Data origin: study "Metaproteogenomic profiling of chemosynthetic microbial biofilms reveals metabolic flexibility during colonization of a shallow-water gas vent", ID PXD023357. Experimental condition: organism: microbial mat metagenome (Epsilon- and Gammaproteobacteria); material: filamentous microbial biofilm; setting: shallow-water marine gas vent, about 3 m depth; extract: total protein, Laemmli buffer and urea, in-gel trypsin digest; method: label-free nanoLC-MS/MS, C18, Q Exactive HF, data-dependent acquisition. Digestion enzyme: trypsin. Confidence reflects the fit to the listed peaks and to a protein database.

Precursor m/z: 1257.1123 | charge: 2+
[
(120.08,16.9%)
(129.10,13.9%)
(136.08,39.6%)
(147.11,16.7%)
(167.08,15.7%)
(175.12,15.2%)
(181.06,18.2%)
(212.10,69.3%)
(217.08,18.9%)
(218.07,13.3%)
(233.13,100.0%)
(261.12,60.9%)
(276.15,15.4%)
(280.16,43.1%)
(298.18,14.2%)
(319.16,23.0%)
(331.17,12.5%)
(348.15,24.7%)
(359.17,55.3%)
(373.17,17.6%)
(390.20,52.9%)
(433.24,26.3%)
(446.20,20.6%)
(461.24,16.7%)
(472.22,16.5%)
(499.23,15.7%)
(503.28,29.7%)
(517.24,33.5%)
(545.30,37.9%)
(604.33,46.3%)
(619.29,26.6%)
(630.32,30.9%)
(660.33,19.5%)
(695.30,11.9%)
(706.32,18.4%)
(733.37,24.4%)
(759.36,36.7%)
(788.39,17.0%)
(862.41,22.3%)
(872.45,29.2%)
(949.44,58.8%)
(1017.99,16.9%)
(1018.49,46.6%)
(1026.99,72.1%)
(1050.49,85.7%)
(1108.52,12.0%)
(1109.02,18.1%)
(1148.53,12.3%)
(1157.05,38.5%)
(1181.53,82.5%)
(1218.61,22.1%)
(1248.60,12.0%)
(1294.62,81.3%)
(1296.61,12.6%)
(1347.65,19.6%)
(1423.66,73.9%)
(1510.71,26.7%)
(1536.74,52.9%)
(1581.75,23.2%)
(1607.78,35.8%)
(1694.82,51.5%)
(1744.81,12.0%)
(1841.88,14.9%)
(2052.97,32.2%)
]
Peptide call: ISPYPNFSALELMTSEETLNEK
Conf.: very strong, 99%
Other candidates: none
Chemical formula: C111H173N25O39S | Explained intensity: 79% | Bond coverage: 19 of 21 | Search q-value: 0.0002 | Observed mass: 2512.210 Da | Stretches of unproven order: I1-S2, P5-N6
Labelled peaks:
[
(120.08,16.9%) (Imm-F)
(129.10,13.9%) (y1-H2O)
(136.08,39.6%) (Imm-Y)
(147.11,16.7%) (y1)
(167.08,15.7%) (?)
(175.12,15.2%) (?)
(181.06,18.2%) (?)
(212.10,69.3%) (int(PN))
(217.08,18.9%) (int(SE))
(218.07,13.3%) (?)
(233.13,100.0%) (int(PY-CO))
(261.12,60.9%) (int(PY))
(276.15,15.4%) (y2)
(280.16,43.1%) (b3-H2O)
(298.18,14.2%) (b3)
(319.16,23.0%) (?)
(331.17,12.5%) (?)
(348.15,24.7%) (int(SPY))
(359.17,55.3%) (int(PNF))
(373.17,17.6%) (y3-NH3)
(390.20,52.9%) (y3)
(433.24,26.3%) (a4)
(446.20,20.6%) (int(PNFS))
(461.24,16.7%) (b4)
(472.22,16.5%) (int(PYPN))
(499.23,15.7%) (?)
(503.28,29.7%) (y4)
(517.24,33.5%) (int(PNFSA))
(545.30,37.9%) (?)
(604.33,46.3%) (y5)
(619.29,26.6%) (int(PYPNF))
(630.32,30.9%) (int(PNFSAL))
(660.33,19.5%) (?)
(695.30,11.9%) (?)
(706.32,18.4%) (int(PYPNFS))
(733.37,24.4%) (y6)
(759.36,36.7%) (?)
(788.39,17.0%) (?)
(862.41,22.3%) (y7)
(872.45,29.2%) (?)
(949.44,58.8%) (y8)
(1017.99,16.9%) (y18-H2O 2+)
(1018.49,46.6%) (?)
(1026.99,72.1%) (y18 2+)
(1050.49,85.7%) (y9)
(1108.52,12.0%) (y19 2+)
(1109.02,18.1%) (y19 2+ isotope)
(1148.53,12.3%) (y20-NH3 2+)
(1157.05,38.5%) (y20 2+)
(1181.53,82.5%) (y10)
(1218.61,22.1%) (?)
(1248.60,12.0%) (precursor-NH3 2+)
(1294.62,81.3%) (y11)
(1296.61,12.6%) (?)
(1347.65,19.6%) (?)
(1423.66,73.9%) (y12)
(1510.71,26.7%) (?)
(1536.74,52.9%) (y13)
(1581.75,23.2%) (?)
(1607.78,35.8%) (y14)
(1694.82,51.5%) (y15)
(1744.81,12.0%) (?)
(1841.88,14.9%) (y16)
(2052.97,32.2%) (y18)
]